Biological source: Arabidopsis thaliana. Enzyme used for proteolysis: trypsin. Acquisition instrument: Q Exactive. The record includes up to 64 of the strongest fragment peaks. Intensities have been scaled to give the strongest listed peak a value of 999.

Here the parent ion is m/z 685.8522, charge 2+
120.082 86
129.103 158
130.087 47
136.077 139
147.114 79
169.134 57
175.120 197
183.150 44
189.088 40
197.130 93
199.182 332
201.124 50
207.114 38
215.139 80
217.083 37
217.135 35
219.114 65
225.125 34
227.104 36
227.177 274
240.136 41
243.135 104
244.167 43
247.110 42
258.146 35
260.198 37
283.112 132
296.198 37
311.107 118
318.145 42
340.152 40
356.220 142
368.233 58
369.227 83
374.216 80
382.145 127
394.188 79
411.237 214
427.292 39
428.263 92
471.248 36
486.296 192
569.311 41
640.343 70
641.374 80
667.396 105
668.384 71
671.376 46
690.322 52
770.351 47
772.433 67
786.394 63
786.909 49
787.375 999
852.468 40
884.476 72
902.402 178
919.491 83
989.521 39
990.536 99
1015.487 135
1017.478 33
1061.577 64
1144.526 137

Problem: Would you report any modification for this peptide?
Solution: No, nothing to report.

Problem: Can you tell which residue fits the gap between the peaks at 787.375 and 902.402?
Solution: Gap 115.027: aspartate (D), residue mass 115.027.

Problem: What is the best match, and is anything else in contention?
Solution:
#1 ILELDPSNDQAR - 0.99

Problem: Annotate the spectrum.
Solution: 175.120 -> y(1)+ | 199.182 -> a(2)+ | 215.139 -> int. LE-CO | 225.125 -> int. LE-H2O | 227.177 -> b(2)+ | 243.135 -> int. LE | 356.220 -> b(3)+ | 374.216 -> y(3)+ | 394.188 -> y(7)++ | 471.248 -> int. LELD | 690.322 -> y(6)+ | 770.351 -> y(7)-NH3+ | 787.375 -> y(7)+ | 902.402 -> y(8)+ | 1015.487 -> y(9)+ | 1144.526 -> y(10)+

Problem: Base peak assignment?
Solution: Peak at m/z 787.375, assigned y(7)+: the last 7 residues (PSNDQAR), charge 1+.

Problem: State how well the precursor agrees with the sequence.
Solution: The error is +4.4 ppm relative to the theoretical m/z of 685.8492.

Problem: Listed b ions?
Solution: b2 and b3.

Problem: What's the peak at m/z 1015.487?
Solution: That's y(9)+ at m/z 1015.487, in other words the last 9 residues (LDPSNDQAR), charge 1+.